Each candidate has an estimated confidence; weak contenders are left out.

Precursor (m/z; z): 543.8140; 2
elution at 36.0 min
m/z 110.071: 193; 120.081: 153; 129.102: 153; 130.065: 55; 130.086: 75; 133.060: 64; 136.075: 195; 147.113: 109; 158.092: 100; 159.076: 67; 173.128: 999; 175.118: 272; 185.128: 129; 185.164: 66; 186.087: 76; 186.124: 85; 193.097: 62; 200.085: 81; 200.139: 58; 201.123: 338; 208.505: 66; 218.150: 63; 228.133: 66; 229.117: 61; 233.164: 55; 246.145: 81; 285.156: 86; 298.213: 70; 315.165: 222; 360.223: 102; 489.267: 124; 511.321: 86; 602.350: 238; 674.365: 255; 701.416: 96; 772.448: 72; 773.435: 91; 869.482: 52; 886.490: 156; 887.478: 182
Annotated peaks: 129.102 y(1)-H2O; 130.086 y(1)-NH3; 147.113 y(1); 158.092 int NA-CO; 173.128 a(2); 186.087 int NA; 200.139 y(2)-H2O; 201.123 b(2); 218.150 y(2); 228.133 int IN; 285.156 int NAV; 315.165 b(3); 360.223 y(4); 489.267 y(5); 602.350 y(6); 701.416 y(7); 772.448 y(8); 869.482 b(9); 886.490 y(9)
Proposed peptides:
1. SINAVLEAAAK, 0.99
Monoisotopic mass: 1085.6081 Da
Precursor error: +4.9 ppm
Intensity explained: 57%
Backbone bonds with an ion: 8 of 10
Neutral mass: 1085.613 Da
Residues whose order the peaks leave open: S1-I2

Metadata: Cleavage enzyme: trypsin. Which instrument and fragmentation? Q Exactive and HCD.